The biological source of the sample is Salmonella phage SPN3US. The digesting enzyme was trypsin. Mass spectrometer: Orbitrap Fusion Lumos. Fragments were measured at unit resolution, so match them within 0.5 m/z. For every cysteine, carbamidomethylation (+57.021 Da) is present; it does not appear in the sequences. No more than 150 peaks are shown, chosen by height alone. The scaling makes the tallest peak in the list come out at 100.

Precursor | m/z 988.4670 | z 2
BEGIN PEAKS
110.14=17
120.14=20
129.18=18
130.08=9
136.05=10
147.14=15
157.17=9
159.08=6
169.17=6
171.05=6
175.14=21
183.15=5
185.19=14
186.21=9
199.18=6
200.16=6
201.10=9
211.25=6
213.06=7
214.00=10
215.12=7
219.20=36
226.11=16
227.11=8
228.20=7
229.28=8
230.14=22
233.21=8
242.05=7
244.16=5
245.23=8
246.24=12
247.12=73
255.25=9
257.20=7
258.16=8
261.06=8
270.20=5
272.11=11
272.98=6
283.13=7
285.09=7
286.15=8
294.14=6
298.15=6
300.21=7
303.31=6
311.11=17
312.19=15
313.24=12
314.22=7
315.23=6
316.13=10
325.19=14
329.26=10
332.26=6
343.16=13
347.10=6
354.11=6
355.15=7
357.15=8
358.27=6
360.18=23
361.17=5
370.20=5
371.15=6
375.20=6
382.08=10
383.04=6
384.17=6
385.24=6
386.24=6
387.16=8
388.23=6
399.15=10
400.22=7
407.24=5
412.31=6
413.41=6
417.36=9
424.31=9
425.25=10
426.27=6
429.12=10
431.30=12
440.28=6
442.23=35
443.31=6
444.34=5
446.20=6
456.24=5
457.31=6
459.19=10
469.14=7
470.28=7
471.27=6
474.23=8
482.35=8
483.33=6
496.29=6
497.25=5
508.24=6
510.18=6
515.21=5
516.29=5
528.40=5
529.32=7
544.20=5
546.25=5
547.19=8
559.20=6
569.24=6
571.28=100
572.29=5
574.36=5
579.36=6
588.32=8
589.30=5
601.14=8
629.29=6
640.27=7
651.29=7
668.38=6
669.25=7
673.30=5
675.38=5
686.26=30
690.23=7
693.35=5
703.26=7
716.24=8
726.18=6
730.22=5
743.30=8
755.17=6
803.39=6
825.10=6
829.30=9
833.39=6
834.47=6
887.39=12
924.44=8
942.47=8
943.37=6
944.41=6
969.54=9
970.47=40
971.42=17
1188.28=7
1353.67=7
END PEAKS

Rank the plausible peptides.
{"VFIAEDLGCHMDEVNVK": "99%"}

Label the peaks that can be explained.
110.14 imm. H, 120.14 imm. F, 147.14 y1, 219.20 a2, 246.24 y2, 247.12 b2, 332.26 a3, 343.16 y3-17 or b3-17, 360.18 y3 or b3, 431.30 b4, 442.23 y4-17, 443.31 y4-17 M+1, 459.19 y4, 571.28 y5-17, 572.29 y5-17 M+1, 588.32 y5, 675.38 b6, 703.26 y6, 834.47 y7, 971.42 y8

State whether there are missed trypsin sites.
No, none.